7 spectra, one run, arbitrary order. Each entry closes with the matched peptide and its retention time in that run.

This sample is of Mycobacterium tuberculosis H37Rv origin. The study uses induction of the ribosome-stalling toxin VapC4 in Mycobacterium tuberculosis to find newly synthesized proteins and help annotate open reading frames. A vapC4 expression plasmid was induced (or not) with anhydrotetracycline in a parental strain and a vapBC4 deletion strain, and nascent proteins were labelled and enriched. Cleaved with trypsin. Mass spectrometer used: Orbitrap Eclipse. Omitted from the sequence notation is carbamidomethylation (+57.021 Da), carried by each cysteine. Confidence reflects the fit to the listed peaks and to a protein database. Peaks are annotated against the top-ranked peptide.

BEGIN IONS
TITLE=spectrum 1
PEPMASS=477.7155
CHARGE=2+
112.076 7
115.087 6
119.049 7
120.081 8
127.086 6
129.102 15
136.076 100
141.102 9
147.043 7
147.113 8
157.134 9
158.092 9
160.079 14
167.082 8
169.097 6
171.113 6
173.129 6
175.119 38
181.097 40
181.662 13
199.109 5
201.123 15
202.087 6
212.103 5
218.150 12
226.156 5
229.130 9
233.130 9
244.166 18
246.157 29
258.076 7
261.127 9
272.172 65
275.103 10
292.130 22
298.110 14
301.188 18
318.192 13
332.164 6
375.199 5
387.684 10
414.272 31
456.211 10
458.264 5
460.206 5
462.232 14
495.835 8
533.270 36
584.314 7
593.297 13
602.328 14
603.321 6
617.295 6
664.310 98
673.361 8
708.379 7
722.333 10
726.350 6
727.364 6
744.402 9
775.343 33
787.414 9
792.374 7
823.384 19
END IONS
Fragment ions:
147.113	y1 +K
244.166	y2 +P
301.188	y3 +G
593.297	y5 +YE
722.333	y6 +E
823.384	y7 +T
129.102	y1-H2O
226.156	y2-H2O
136.076	imm. Y
ID: MTEYEGPK
Match confidence: 99%
Lower-ranked matches: none
Eluted at 115.7 min

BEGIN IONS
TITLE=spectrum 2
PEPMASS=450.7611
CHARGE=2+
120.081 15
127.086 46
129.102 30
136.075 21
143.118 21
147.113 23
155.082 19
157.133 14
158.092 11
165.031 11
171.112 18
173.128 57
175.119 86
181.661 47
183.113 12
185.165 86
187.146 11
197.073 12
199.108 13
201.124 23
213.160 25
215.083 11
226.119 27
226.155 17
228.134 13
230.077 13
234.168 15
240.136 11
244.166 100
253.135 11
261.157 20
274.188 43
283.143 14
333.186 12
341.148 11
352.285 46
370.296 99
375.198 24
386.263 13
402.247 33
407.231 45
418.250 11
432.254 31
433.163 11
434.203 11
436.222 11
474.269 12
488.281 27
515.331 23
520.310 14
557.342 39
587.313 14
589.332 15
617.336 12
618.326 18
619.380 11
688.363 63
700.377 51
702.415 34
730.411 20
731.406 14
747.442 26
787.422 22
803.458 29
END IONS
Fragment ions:
147.113	y1 +K
261.157	y2 +N
375.198	y3 +N
488.281	y4 +L
688.363	y6 +AE
787.422	y7 +V
213.160	b2 +LV
129.102	y1-H2O
185.165	a2
ID: LVAELNNK
Match confidence: 99%
Lower-ranked matches: none
Likely also present: GPQVIYPK (2+), giving b2 155.082, y2 244.166, b3 283.143, y3 407.231, y4 520.310, y5 619.380, y6 747.442
Eluted at 125.0 min

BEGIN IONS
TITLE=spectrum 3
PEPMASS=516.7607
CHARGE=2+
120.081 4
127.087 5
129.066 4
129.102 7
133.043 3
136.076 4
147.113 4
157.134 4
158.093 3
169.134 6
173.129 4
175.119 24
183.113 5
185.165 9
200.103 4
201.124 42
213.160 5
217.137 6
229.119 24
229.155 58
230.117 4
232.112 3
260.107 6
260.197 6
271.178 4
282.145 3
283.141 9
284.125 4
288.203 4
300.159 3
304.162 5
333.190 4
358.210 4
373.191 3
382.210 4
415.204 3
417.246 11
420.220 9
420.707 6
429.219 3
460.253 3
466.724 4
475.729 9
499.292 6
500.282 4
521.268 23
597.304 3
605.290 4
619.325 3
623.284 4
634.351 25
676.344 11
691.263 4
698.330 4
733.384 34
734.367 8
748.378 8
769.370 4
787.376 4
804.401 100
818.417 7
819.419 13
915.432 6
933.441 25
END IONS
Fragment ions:
175.119	y1 +R
304.162	y2 +E
417.246	y3 +I
676.344	y5 +CV
804.401	y7 +AG
933.441	y8 +E
229.119	b2 +VE
300.159	b3 +A
158.093	y1-NH3
499.292	y4-NH3
787.376	y7-NH3
915.432	y8-H2O
282.145	b3-H2O
201.124	a2
129.066	int AG
185.165	int VI-CO
213.160	int VI
232.112	int CV-CO
260.107	int CV
373.191	int CVI
133.043	imm. C(cam)
ID: VEAGCVIER
Match confidence: 99%
Lower-ranked matches: none
Eluted at 120.2 min

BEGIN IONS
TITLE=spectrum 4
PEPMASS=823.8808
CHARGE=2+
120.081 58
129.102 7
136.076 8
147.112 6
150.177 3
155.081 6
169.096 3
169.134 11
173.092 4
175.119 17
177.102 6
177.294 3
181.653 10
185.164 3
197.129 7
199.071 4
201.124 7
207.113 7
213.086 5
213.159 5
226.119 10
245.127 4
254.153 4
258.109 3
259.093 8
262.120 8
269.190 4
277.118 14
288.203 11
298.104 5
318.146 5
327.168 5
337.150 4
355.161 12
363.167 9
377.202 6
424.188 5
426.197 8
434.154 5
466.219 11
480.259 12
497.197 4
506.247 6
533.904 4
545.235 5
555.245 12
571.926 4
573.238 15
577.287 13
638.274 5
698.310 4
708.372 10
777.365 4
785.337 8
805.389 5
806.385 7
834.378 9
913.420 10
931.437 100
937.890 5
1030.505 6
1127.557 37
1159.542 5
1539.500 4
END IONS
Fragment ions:
147.112	y1 +K
377.202	y3 +TE
506.247	y4 +E
577.287	y5 +A
777.365	y7 +AE
834.378	y8 +G
931.437	y9 +P
466.219	y9 2+
1030.505	y10 +V
1127.557	y11 +P
262.120	b3 +GGF
129.102	y1-H2O
913.420	y9-H2O
698.310	b7-H2O
155.081	int PG
169.134	int PV-CO
197.129	int PV
226.119	int PGA
258.109	int GAE
259.093	int EE
277.118	int FE
355.161	int PGAE
426.197	int PGAEA
120.081	imm. F
ID: GGFEEPVPGAEAETEK
Match confidence: 99%
Lower-ranked matches: none
Eluted at 119.3 min

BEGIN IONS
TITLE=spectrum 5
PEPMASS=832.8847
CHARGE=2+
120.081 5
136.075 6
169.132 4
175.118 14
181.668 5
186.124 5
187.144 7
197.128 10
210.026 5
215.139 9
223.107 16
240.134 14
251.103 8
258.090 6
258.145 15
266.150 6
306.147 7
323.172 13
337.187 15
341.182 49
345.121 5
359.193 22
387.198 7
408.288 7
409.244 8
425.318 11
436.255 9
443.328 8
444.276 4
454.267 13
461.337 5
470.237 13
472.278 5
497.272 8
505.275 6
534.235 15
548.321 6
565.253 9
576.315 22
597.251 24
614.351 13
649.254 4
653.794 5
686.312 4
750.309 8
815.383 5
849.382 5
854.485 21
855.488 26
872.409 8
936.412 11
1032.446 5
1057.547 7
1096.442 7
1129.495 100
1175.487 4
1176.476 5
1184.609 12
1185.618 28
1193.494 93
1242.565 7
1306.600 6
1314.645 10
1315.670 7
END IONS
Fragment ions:
175.118	y1 +R
387.198	y3 +PD
534.235	y4 +M(+15.99)
750.309	y6 +TD
849.382	y7 +V
936.412	y8 +S
1096.442	y9 +C
1193.494	y10 +P
597.251	y10 2+
653.794	y11 2+ +L
258.145	b3 +GSI
359.193	b4 +T
472.278	b5 +L
470.237	y4-CH4SO
686.312	y6-CH4SO
872.409	y8-CH4SO
1032.446	y9-CH4SO
1129.495	y10-CH4SO
1175.487	y10-H2O
1176.476	y10-NH3
565.253	y10-CH4SO 2+
240.134	b3-H2O
341.182	b4-H2O
454.267	b5-H2O
345.121	int PCS
ID: GSITLPCSVTDM(+15.99)PDR
Match confidence: 99%
Lower-ranked matches: none
Eluted at 122.3 min

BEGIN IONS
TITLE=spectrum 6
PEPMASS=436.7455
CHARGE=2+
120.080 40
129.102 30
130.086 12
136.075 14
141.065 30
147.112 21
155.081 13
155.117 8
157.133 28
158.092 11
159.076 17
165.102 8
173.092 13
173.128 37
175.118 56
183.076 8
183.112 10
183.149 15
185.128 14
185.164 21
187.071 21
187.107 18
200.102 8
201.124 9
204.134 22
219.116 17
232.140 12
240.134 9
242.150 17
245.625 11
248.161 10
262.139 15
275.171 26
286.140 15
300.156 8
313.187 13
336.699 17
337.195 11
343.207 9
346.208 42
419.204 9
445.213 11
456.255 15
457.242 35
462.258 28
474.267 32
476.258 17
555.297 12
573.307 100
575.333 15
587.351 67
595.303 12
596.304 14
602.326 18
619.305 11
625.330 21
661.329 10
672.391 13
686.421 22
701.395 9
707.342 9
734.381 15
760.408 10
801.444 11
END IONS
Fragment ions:
147.112	y1 +K
204.134	y2 +G
275.171	y3 +A
346.208	y4 +A
474.267	y5 +Q
587.351	y6 +L
686.421	y7 +V
801.444	y8 +D
187.071	b2 +AD
286.140	b3 +V
129.102	y1-H2O
130.086	y1-NH3
187.107	y2-NH3
457.242	y5-NH3
159.076	a2
200.102	int AAG
313.187	int LQA
ID: ADVLQAAGK
Match confidence: 99%
Lower-ranked matches: none
Eluted at 120.4 min

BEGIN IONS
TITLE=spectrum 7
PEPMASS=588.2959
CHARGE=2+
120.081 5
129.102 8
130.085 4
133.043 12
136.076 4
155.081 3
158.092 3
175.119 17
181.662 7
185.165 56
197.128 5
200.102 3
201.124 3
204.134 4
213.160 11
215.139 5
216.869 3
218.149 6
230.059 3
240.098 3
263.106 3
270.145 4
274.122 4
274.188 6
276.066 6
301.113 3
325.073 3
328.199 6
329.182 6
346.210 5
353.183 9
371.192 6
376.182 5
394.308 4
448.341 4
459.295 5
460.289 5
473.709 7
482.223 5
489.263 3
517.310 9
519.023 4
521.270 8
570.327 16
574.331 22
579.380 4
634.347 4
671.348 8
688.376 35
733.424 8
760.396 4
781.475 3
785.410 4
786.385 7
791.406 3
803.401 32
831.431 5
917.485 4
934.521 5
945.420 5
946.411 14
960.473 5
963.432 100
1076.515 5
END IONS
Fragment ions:
175.119	y1 +R
274.188	y2 +V
460.289	y4 +SV
517.310	y5 +G
574.331	y6 +G
688.376	y7 +N
803.401	y8 +D
963.432	y9 +C
482.223	y9 2+
1076.515	y10 +I
213.160	b2 +VI
158.092	y1-NH3
671.348	y7-NH3
945.420	y9-H2O
946.411	y9-NH3
473.709	y9-NH3 2+
185.165	a2
274.122	int IC
276.066	int CD
133.043	imm. C(cam)
ID: VICDNGGSVVR
Match confidence: 99%
Lower-ranked matches: none
Eluted at 117.8 min